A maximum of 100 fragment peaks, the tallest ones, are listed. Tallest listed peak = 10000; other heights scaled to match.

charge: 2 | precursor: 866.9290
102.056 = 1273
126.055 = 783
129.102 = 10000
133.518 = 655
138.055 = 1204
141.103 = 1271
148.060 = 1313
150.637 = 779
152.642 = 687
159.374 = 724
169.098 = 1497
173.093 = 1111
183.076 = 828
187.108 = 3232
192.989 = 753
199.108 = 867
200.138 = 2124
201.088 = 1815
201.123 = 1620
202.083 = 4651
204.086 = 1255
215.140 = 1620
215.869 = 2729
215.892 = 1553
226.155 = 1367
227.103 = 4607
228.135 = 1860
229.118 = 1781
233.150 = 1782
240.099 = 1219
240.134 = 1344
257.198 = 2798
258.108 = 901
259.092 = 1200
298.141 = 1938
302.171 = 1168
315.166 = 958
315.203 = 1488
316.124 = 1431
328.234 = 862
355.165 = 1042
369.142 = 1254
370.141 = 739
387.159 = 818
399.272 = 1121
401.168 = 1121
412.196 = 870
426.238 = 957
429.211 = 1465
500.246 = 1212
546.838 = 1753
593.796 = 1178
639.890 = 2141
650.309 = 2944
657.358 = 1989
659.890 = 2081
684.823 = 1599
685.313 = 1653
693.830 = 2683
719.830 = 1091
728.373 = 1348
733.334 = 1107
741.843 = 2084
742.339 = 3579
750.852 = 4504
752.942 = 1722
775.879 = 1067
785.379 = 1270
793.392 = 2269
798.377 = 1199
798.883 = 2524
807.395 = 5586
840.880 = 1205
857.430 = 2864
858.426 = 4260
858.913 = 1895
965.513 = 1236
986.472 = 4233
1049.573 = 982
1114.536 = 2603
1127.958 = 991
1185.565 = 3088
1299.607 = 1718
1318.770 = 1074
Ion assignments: 102.056 [y1-H2O] | 215.140 [y2-H2O] | 233.150 [y2] | 257.198 [b2] | 315.166 [int(SNL)] | 316.124 [int(NSN)] | 328.234 [b3] | 399.272 [b4] | 401.168 [int(AAEE)] | 429.211 [int(NSNL)] | 650.309 [b12++] | 657.358 [b6] | 684.823 [b13-H2O++] | 685.313 [b13-NH3++] | 693.830 [b13++] | 741.843 [b14-H2O++] | 742.339 [b14-NH3++] | 750.852 [b14++] | 798.377 [b15-H2O++] | 798.883 [b15-NH3++] | 807.395 [b15++] | 857.430 [b8] | 986.472 [b9] | 1114.536 [b10] | 1185.565 [b11] | 1299.607 [b12]
Peptide call: KKAAEEAEEQANSNLT
ID confidence: 90%
Theoretical neutral mass: 1731.8275 Da | Precursor mass error: +9.2 ppm | Backbone bonds with an ion: 12 of 15 | Protein: Myosin heavy chain 7 isoform b (A0A1L5J2F8) | Position in protein: 1857-1872 | Observed mass: 1731.843 Da | Residues whose order the peaks leave open: A7-E8

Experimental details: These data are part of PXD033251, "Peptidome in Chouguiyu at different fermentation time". Derived from Siniperca chuatsi. The peptides were analyzed without enzymatic digestion. MS instrument: Q Exactive HF | fragmentation: HCD.